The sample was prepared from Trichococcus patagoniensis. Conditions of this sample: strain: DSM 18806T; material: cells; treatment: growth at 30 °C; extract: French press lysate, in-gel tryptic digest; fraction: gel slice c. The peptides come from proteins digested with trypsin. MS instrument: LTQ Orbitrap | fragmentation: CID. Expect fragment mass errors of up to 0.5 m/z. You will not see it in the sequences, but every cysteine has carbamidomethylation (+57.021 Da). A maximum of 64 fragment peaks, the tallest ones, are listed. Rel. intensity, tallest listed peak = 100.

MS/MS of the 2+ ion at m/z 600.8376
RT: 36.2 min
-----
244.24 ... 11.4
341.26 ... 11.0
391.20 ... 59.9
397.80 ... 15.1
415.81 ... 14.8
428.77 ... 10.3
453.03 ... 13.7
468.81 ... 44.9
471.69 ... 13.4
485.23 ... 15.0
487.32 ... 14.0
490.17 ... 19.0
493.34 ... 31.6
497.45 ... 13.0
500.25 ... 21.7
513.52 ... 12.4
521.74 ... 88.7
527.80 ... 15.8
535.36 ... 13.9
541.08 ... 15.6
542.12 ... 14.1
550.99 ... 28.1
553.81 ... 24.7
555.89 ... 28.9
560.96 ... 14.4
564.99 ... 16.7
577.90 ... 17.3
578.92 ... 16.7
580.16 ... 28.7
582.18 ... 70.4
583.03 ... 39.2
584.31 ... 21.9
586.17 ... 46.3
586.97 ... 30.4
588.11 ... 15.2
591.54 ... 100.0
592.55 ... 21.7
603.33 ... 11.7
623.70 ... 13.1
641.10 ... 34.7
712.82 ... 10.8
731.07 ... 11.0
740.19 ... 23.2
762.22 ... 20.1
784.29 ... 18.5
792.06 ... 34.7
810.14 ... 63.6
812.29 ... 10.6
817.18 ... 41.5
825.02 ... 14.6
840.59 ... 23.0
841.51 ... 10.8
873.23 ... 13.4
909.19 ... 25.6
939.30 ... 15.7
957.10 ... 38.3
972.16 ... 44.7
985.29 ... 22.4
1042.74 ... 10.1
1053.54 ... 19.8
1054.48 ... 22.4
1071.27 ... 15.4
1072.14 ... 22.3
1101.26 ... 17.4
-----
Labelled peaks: y3 391.20, y4 490.17, y9++ 493.34, y10++ 521.74, parent-H2O++ 591.54, y5 603.33, b9 810.14, y7 817.18, b10-H2O 939.30, b10 957.10, y9 985.29, b11 1054.48
Candidates, best first:
  TGGPADVLVFPK 0.99
Modified residues: none | Formula: C56H89N13O16 | Matched intensity: 32% | Organism: Trichococcus patagoniensis | Measured neutral mass: 1199.661 Da